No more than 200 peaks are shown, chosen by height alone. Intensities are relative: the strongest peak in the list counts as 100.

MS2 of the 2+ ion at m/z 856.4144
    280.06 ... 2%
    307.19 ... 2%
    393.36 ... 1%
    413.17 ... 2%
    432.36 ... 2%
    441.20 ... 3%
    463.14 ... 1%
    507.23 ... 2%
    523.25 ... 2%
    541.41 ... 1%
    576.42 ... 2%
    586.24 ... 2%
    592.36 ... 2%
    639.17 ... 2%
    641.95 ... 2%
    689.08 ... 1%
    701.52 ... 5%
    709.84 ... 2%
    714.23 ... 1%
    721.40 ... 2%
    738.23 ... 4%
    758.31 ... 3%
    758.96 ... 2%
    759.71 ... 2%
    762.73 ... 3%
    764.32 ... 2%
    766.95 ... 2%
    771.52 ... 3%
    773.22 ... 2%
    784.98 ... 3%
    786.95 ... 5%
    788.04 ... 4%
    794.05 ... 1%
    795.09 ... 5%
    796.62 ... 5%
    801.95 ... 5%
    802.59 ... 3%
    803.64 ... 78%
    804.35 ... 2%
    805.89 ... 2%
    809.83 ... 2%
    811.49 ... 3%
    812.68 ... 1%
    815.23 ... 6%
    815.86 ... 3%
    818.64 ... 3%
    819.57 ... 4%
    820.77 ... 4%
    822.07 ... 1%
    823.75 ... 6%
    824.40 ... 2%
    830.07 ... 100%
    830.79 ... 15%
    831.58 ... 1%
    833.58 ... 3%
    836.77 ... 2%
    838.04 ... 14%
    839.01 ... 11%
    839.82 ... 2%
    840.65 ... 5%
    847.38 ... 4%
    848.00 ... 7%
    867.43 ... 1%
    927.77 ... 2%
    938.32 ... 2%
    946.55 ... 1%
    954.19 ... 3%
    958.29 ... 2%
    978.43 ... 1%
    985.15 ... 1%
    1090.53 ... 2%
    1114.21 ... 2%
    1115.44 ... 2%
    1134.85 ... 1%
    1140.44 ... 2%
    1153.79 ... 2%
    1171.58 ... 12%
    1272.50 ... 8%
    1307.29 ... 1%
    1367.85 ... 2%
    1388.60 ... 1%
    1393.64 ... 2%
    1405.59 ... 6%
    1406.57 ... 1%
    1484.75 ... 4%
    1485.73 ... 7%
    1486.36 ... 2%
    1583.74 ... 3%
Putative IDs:
1. KVVITGC(cam)SEC(cam)ATVC(cam)K	90%
Modifications: carbamidomethylation on C7, carbamidomethylation on C10 and carbamidomethylation on C14
Elemental formula: C69H122N20O24S3
Calculated mass: 1710.8103 Da
Error: +2.3 ppm
Intensity explained: 12%
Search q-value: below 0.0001
Measured neutral mass: 1710.814 Da
Residues the ladder does not order: V3-I4, G6-C7, S8-E9, C10-A11, T12-V13, C14-K15
Interpreted peaks:
| m/z | ion |
|---|---|
| 507.23 | y4 |
| 523.25 | b5-H2O |
| 586.24 | y10++ |
| 738.23 | y6 |
| 758.31 | b7 |
| 847.38 | precursor-H2O++ |
| 1171.58 | y10 |
| 1272.50 | y11 |
| 1405.59 | b13 |
| 1406.57 | b13 iso1 |
| 1484.75 | y13 |
| 1583.74 | y14 |

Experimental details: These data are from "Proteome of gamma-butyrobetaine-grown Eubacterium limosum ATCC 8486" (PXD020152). This one is from Eubacterium limosum. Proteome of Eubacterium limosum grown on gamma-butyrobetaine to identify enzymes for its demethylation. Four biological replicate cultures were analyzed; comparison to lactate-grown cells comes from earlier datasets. Sample conditions: strain: ATCC 8486; genome: CP019962.1; material: cells; treatment: gamma-butyrobetaine as growth substrate; dose: 50 mM; medium: defined anaerobic low salt medium. The protease here was trypsin. The mass spectrometer was Orbitrap Fusion. Fragment m/z values are accurate only to about 0.5.